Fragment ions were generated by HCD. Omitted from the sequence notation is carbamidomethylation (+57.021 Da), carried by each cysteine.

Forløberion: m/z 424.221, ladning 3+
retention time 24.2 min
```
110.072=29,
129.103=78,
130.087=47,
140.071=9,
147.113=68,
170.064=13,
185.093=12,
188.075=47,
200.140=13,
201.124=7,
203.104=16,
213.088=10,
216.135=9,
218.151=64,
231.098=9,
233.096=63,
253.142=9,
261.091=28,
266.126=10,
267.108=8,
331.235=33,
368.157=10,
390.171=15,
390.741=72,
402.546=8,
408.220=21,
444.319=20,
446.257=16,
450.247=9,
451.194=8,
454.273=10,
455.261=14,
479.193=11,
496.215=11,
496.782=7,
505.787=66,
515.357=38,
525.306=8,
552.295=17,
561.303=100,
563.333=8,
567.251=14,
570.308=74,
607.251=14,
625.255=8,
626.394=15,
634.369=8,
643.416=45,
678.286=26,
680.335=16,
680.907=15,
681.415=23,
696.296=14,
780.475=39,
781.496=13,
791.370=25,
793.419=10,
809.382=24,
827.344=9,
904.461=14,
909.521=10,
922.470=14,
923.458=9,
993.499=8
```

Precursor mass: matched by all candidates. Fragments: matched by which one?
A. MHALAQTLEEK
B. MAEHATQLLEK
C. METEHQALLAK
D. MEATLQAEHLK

Answer: C

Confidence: 99%
Labelled peaks: 110.072 = immonium H | 129.103 = y1-H2O | 130.087 = y1-NH3 | 147.113 = y1 | 200.140 = y2-H2O | 201.124 = y2-NH3 | 203.104 = int. ET-CO | 213.088 = int. ET-H2O | 218.151 = y2 | 231.098 = int. ET | 233.096 = a2 | 261.091 = b2 | 266.126 = int. HQ | 267.108 = int. EH | 331.235 = y3 | 368.157 = int. TEH | 390.741 = y7 2+ | 444.319 = y4 | 446.257 = y8-H2O 2+ | 450.247 = int. HQAL | 455.261 = y8 2+ | 496.215 = int. TEHQ | 496.782 = y9-H2O 2+ | 505.787 = y9 2+ | 515.357 = y5 | 561.303 = y10-H2O 2+ | 570.308 = y10 2+ | 626.394 = y6-NH3 | 643.416 = y6 | 780.475 = y7 | 827.344 = b7 | 909.521 = y8